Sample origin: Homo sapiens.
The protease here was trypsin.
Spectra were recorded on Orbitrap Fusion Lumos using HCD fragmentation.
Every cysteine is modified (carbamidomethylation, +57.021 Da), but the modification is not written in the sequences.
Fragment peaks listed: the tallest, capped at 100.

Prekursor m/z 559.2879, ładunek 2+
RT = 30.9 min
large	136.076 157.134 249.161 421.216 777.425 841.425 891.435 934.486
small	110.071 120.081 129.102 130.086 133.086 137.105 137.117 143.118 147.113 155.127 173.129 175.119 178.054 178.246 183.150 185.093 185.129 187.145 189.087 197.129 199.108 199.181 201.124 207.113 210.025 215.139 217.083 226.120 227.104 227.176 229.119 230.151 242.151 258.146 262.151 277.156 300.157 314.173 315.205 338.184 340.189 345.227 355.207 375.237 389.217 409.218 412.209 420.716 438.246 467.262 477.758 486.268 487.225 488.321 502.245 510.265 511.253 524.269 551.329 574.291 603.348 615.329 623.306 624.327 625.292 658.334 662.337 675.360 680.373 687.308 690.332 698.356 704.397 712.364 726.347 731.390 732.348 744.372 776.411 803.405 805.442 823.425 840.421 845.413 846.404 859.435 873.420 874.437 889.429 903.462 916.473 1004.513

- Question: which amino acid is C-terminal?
  K = lysine.

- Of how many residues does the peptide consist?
  It has 9 residues.

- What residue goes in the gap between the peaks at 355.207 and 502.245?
  A difference of 147.038 is observed; it matches methionine (M) with oxidation, residue mass 147.035.

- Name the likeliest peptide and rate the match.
  YLPELM(ox)AEK(+8)
Posterior probability: 0.99

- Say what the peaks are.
  imm(Y): 136.076
y1-H2O: 137.117
y1: 155.127
a2: 249.161
b2: 277.156
y3-NH3: 338.184
internal LPE: 340.189
y3: 355.207
y7-CH4SO++: 389.217
y7-H2O++: 412.209
y7++: 421.216
y4-CH4SO: 438.246
y8++: 477.758
internal PELM(ox): 487.225
y4: 502.245
y5-CH4SO: 551.329
y5: 615.329
y6-CH4SO: 680.373
internal PELM(ox)AE: 687.308
y6: 744.372
y7-CH4SO: 777.425
y7: 841.425

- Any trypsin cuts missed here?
  None present.

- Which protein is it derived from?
  KH domain-containing, RNA-binding, signal transduction-associated protein 1 (KHDRBS1, Q07666), residues 103 to 111 (shared; other genes: 2).